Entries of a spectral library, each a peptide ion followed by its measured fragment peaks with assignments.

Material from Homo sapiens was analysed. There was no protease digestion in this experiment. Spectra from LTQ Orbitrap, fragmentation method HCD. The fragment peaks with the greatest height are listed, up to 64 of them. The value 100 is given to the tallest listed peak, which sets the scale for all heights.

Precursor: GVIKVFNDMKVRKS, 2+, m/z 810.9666
mz 1465.8301 intens 3 (y(12) iso1)
mz 1464.8209 intens 3 (y(12))
mz 1351.7477 intens 19 (y(11))
mz 1334.7211 intens 3 (y(11)-NH3)
mz 1246.6985 intens 3
mz 1231.6830 intens 2 (b(11))
mz 1223.6517 intens 56 (y(10))
mz 1206.6300 intens 5 (y(10)-NH3)
mz 1124.5833 intens 73 (y(9))
mz 1118.6069 intens 7
mz 1107.5603 intens 9 (y(9)-NH3)
mz 1106.5736 intens 3 (y(9)-H2O)
mz 1101.5724 intens 2
mz 1019.5392 intens 10
mz 1002.5163 intens 2
mz 990.5095 intens 2
mz 988.5974 intens 2
mz 977.5169 intens 24 (y(8))
mz 960.4907 intens 4 (y(8)-NH3)
mz 926.4611 intens 2
mz 872.4715 intens 3
mz 863.4733 intens 10 (y(7))
mz 802.4579 intens 6 (p-NH3^2)
mz 797.0945 intens 2
mz 758.4423 intens 5
mz 748.4476 intens 27 (y(6))
mz 735.3458 intens 3
mz 733.4211 intens 8 (y(12)^2 iso1)
mz 732.9206 intens 8 (y(12)^2)
mz 694.8992 intens 2
mz 680.3978 intens 2
mz 676.3769 intens 18 (y(11)^2)
mz 668.3643 intens 3 (y(11)-NH3^2 iso1)
mz 667.8612 intens 2 (y(11)-NH3^2)
mz 644.4112 intens 5 (b(6))
mz 643.4041 intens 3
mz 623.8561 intens 3
mz 617.4064 intens 6 (y(5))
mz 612.3300 intens 3 (y(10)^2)
mz 604.3109 intens 2
mz 562.7971 intens 4 (y(9)^2)
mz 497.3428 intens 23 (b(5))
mz 489.3142 intens 5 (y(4))
mz 479.3322 intens 8 (b(5)-H2O)
mz 469.3475 intens 6 (a(5))
mz 398.2747 intens 5 (b(4))
mz 390.2438 intens 7 (y(3))
mz 377.1444 intens 3 (internal-FND)
mz 341.2526 intens 3 (internal-VIK)
mz 270.1799 intens 9 (b(3))
mz 256.1652 intens 4
mz 242.1851 intens 24 (a(3))
mz 225.1587 intens 3
mz 204.0860 intens 5
mz 203.1021 intens 2
mz 186.0749 intens 2
mz 183.1485 intens 4
mz 168.0648 intens 3
mz 157.0966 intens 7 (b(2))
mz 138.0545 intens 8
mz 129.1019 intens 100 (a(2))
mz 126.0548 intens 4
mz 120.0802 intens 3 (imm. F)
mz 110.0709 intens 5
Assignment confidence: 0.99

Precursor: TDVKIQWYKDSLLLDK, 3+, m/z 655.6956
mz 1280.6803 intens 7 (y(10))
mz 1094.6049 intens 8 (y(9))
mz 1034.5333 intens 5 (b(8))
mz 931.5431 intens 15 (y(8))
mz 874.9993 intens 8 (y(14)^2)
mz 871.4647 intens 6 (b(7))
mz 867.4489 intens 4
mz 825.4656 intens 13 (y(13)^2)
mz 803.4484 intens 19 (y(7))
mz 793.3892 intens 3
mz 785.4398 intens 4 (y(7)-H2O)
mz 761.4186 intens 12 (y(12)^2)
mz 720.3922 intens 4
mz 719.3824 intens 4
mz 705.3757 intens 5 (y(11)^2 iso1)
mz 704.8721 intens 4 (y(11)^2)
mz 696.3674 intens 9 (y(11)-NH3^2)
mz 688.4225 intens 9 (y(6))
mz 685.3917 intens 6 (b(6))
mz 670.4128 intens 3 (y(6)-H2O)
mz 641.3563 intens 3
mz 637.3121 intens 4
mz 583.9999 intens 7 (y(14)^3 iso1)
mz 583.6667 intens 5 (y(14)^3)
mz 557.3278 intens 11 (b(5))
mz 539.3199 intens 4 (b(5)-H2O)
mz 488.3065 intens 8 (y(4))
mz 488.2632 intens 10
mz 470.2522 intens 3
mz 444.2421 intens 4 (b(4))
mz 429.2327 intens 5 (internal-DSLL)
mz 375.2224 intens 13 (y(3))
mz 316.1483 intens 8 (b(3))
mz 298.1387 intens 4 (b(3)-H2O)
mz 292.1639 intens 3 (internal-YK)
mz 262.1387 intens 23 (y(2))
mz 245.1121 intens 3 (y(2)-NH3)
mz 244.1280 intens 4 (y(2)-H2O)
mz 242.1852 intens 3 (internal-KI)
mz 242.1491 intens 7 (internal-IQ)
mz 229.1536 intens 5
mz 228.1695 intens 7 (internal-VK)
mz 226.1174 intens 7
mz 217.0811 intens 23 (b(2))
mz 203.1019 intens 9
mz 201.1225 intens 4 (internal-SL)
mz 195.0868 intens 7
mz 189.0864 intens 11 (a(2))
mz 187.1067 intens 3
mz 186.1228 intens 4
mz 183.1485 intens 3
mz 173.1277 intens 3 (internal-SL-CO)
mz 171.0757 intens 9
mz 159.0912 intens 18 (imm. W)
mz 147.1122 intens 17 (y(1))
mz 141.1020 intens 3
mz 136.0752 intens 40 (imm. Y)
mz 130.0859 intens 11 (y(1)-NH3)
mz 130.0647 intens 8
mz 129.1019 intens 100 (y(1)-H2O)
mz 129.0655 intens 5
mz 120.0804 intens 17
mz 116.0703 intens 3
mz 110.0711 intens 16
Assignment confidence: 0.99

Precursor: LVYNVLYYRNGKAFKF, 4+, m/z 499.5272
mz 1326.6847 intens 4
mz 1293.6764 intens 5 (y(10))
mz 1130.6105 intens 4 (y(9))
mz 1128.5924 intens 4
mz 1113.5796 intens 8 (y(9)-NH3)
mz 1000.4963 intens 7
mz 967.5304 intens 4
mz 966.5154 intens 5
mz 895.4768 intens 6
mz 891.9674 intens 7 (y(14)^2)
mz 853.4292 intens 4
mz 837.4321 intens 4
mz 815.9205 intens 4
mz 810.4354 intens 29 (y(13)^2)
mz 804.9333 intens 19
mz 801.9240 intens 7 (y(13)-NH3^2)
mz 782.3906 intens 6
mz 753.4144 intens 23 (y(12)^2)
mz 740.8858 intens 14
mz 728.3984 intens 6
mz 727.8973 intens 5
mz 703.8807 intens 28 (y(11)^2)
mz 695.3707 intens 4 (y(11)-NH3^2)
mz 670.8757 intens 8
mz 659.3542 intens 12
mz 647.3376 intens 29 (y(10)^2)
mz 638.8293 intens 4 (y(10)-NH3^2)
mz 621.3413 intens 14
mz 602.8137 intens 18
mz 590.8307 intens 8
mz 579.9902 intens 6
mz 574.3065 intens 4
mz 564.7990 intens 16
mz 521.2814 intens 9
mz 490.2655 intens 5 (b(4))
mz 480.7162 intens 4
mz 445.2450 intens 7
mz 441.2469 intens 5 (y(3))
mz 377.1810 intens 12 (internal-VYN)
mz 336.8011 intens 5
mz 332.1592 intens 11
mz 327.1992 intens 4 (internal-NVL)
mz 318.7906 intens 7
mz 294.1798 intens 18 (y(2))
mz 278.1123 intens 42 (internal-YN)
mz 276.1695 intens 11 (y(2)-H2O)
mz 263.1375 intens 4 (internal-VY)
mz 261.0859 intens 9
mz 250.1177 intens 6 (internal-YN-CO)
mz 249.1586 intens 5
mz 235.1433 intens 11 (internal-VY-CO)
mz 233.1641 intens 6
mz 233.0911 intens 14
mz 214.1177 intens 7 (internal-NV)
mz 213.1590 intens 17 (b(2))
mz 186.1231 intens 12 (internal-GK)
mz 185.1642 intens 62 (a(2))
mz 184.0727 intens 4
mz 166.0859 intens 5 (y(1))
mz 136.0752 intens 100 (imm. Y)
mz 129.1019 intens 69
mz 120.0804 intens 38 (imm. F)
mz 119.0488 intens 4
mz 110.0710 intens 8
Assignment confidence: 0.99